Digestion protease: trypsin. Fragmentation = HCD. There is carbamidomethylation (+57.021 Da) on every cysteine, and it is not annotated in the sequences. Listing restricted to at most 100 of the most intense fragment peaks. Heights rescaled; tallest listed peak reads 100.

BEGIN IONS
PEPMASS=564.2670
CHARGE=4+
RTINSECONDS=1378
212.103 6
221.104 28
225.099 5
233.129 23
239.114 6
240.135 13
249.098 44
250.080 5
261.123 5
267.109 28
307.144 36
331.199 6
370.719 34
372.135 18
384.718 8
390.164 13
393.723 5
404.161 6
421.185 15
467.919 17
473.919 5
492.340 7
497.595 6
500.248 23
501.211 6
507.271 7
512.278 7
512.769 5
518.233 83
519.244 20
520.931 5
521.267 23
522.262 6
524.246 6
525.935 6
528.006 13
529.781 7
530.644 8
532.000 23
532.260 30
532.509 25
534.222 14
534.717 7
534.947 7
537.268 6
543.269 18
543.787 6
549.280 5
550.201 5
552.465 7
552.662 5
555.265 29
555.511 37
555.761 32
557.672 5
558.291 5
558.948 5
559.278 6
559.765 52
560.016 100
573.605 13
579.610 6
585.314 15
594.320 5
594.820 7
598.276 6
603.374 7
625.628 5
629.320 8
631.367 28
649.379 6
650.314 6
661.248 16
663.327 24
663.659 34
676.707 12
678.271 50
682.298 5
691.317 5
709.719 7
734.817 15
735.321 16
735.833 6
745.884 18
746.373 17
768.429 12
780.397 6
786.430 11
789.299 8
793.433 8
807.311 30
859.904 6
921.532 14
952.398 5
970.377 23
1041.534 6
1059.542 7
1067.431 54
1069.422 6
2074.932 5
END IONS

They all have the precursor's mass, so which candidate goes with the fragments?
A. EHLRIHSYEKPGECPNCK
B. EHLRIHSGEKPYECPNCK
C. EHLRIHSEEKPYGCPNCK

Candidate B: EHLRIHSGEKPYECPNCK.

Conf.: 0.99
Marked peaks: 307.144: y2; 421.185: y3; 518.233: y4; 678.271: y5; 807.311: y6; 404.161: y6++; 970.377: y7; 1067.431: y8; 534.222: y8++; 598.276: y9++; 734.817: y12++; 625.628: y15+++; 663.327: y16+++; 267.109: b2; 649.379: b5; 786.430: b6; 393.723: b6++; 1059.542: b9; 594.320: b10++; 579.610: b14+++; 501.211: y4-NH3; 661.248: y5-NH3; 789.299: y6-H2O; 682.298: y11-H2O++; 249.098: b2-H2O; 631.367: b5-H2O; 768.429: b6-H2O; 384.718: b6-H2O++; 1041.534: b9-H2O; 521.267: b9-H2O++; 585.314: b10-H2O++; 859.904: b14-H2O++; 239.114: a2; 559.765: precursor-H2O++++; 560.016: precursor-NH3++++; 212.103: PN internal; 225.099: HS internal; 233.129: PY-CO internal; 261.123: PY internal; 372.135: CPN internal; 390.164: PYE internal; 550.201: PYEC internal; 594.820: b10++ iso1; 663.659: y16+++ iso1; 735.321: y12++ iso1